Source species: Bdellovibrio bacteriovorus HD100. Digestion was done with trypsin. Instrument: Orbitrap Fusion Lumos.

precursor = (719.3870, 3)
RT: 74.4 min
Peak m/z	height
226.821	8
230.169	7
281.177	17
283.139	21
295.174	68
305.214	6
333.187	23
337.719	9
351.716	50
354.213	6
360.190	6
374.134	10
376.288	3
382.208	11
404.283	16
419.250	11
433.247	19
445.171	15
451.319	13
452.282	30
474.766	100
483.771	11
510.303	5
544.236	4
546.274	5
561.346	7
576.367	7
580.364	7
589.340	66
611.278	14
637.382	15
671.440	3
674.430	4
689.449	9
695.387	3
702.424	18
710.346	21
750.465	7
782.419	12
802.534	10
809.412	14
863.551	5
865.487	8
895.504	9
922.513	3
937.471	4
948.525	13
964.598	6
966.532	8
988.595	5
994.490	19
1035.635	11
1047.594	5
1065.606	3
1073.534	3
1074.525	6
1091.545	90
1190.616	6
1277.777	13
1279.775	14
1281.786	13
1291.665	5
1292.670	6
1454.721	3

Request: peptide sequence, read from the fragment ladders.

A neutral mass of 2155.139 Da follows from the precursor at m/z 719.3870 with charge 3+.

From the C-terminus, the y series, with water plus one proton (19.018) as its origin:
y? 333.187: +314.169 = an unresolved gap
y? 611.278: +278.091 = a gap that fits D + Y, or F + M, or M + M(+15.99) (order open)
y? 710.346: +99.068 = V
y? 809.412: +99.066 = V
y? 937.471: +128.059 = Q
y? 994.490: +57.019 = G
y? 1091.545: +97.055 = P
y? 1190.616: +99.071 = V
y? 1291.665: +101.049 = T
y? 1454.721: +163.056 = Y
Last y ion to MH+: 701.43 = an unresolved gap

The b series goes from the N-terminus, and its starting value is a proton (1.007):
b1 452.282: +451.275 = F with the terminal +304.21
b2 589.340: +137.058 = H
b3 702.424: +113.084 = L/I
b4 865.487: +163.063 = Y
b5 966.532: +101.045 = T
b6 1065.606: +99.074 = V

Result: (tmtpro)-FHLYTVPGQVV<278.091><314.169>, incomplete where a mass is shown. Leu and Ile weigh the same, so both are written L.

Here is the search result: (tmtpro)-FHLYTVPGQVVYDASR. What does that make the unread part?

278.091 Da is YD, whose residues add up to 278.090.
314.169 Da is ASR, whose residues add up to 314.170.
The peptide's calculated mass is 2155.139 Da.

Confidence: 99%
Annotated peaks: 283.139 -> int. PGQ; 295.174 -> b2^2; 305.214 -> cleaved tag; 333.187 -> y3; 351.716 -> b3^2; 382.208 -> int. VPGQ; 433.247 -> b4^2; 452.282 -> b1; 474.766 -> b5-H2O^2; 483.771 -> b5^2; 546.274 -> y10^2; 561.346 -> a2; 589.340 -> b2; 611.278 -> y5; 674.430 -> a3; 702.424 -> b3; 710.346 -> y6; 809.412 -> y7; 865.487 -> b4; 937.471 -> y8; 948.525 -> b5-H2O; 966.532 -> b5; 994.490 -> y9; 1047.594 -> b6-H2O; 1065.606 -> b6; 1073.534 -> y10-H2O; 1074.525 -> y10-NH3; 1091.545 -> y10; 1190.616 -> y11; 1291.665 -> y12; 1292.670 -> y12 M+1; 1454.721 -> y13
Likely co-fragmented peptide: (tmtpro)-VATLLGEK(tmtpro) (2+, m/z 719.96): 451.319 -> y1; 576.367 -> b3; 580.364 -> y2; 637.382 -> y3; 689.449 -> b4; 750.465 -> y4; 802.534 -> b5; 863.551 -> y5; 964.598 -> y6; 988.595 -> b7; 1035.635 -> y7